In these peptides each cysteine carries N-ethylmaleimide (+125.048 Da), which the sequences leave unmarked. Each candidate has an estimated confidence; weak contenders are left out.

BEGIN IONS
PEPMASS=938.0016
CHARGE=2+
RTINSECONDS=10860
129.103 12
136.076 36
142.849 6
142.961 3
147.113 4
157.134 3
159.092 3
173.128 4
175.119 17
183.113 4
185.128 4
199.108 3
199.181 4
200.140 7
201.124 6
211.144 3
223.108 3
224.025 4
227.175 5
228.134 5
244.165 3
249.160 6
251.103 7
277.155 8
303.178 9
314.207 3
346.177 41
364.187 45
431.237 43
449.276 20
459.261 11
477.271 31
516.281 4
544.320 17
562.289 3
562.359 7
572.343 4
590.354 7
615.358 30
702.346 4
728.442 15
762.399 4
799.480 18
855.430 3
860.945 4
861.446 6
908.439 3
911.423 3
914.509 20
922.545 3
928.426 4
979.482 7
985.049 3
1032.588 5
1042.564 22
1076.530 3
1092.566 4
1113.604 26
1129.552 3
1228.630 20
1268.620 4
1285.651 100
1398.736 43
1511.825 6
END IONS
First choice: LSYLLGDAQDALAIQQR
ID confidence: 99%
Alternatives: none
Mods: none
Chemical formula: C82H135N23O27
Precursor error: -0.6 ppm
Share of listed intensity explained: 85%
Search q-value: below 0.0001
From protein: Protein clueless (clu, A1ZAB5)
Position in protein: 1154-1170
Species: Drosophila melanogaster
Order not shown by the fragments: L1-S2
Annotated peaks: y1 +R 175.119; y2 +Q 303.178; y3 +Q 431.237; y4 +I 544.320; y5 +A 615.358; y6 +L 728.442; y7 +A 799.480; y8 +D 914.509; y9 +Q 1042.564; y10 +A 1113.604; y11 +D 1228.630; y12 +G 1285.651; y13 +L 1398.736; y14 +L 1511.825; b2 +LS 201.124; b3 +Y 364.187; b4 +L 477.271; b5 +L 590.354; b7 +GD 762.399; b10 +AQD 1076.530; y12-NH3 1268.620; b2-H2O 183.113; b3-H2O 346.177; b4-H2O 459.261; b5-H2O 572.343; b11-H2O 1129.552; a2 173.128; a4 449.276; a5 562.359; AL-CO internal 157.134; AL internal 185.128; LL-CO internal 199.181; SY-CO internal 223.108; LL internal 227.175; YL-CO internal 249.160; SY internal 251.103; YL internal 277.155; Imm-Y 136.076

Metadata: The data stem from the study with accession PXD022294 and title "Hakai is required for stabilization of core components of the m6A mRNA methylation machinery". organism=Drosophila melanogaster. The sample: strain: S2R+; material: cells; genotype: control knockdown (lacZ dsRNA). The enzyme used for digestion was trypsin. The instrument in this experiment was Q Exactive Plus; ions were fragmented by HCD.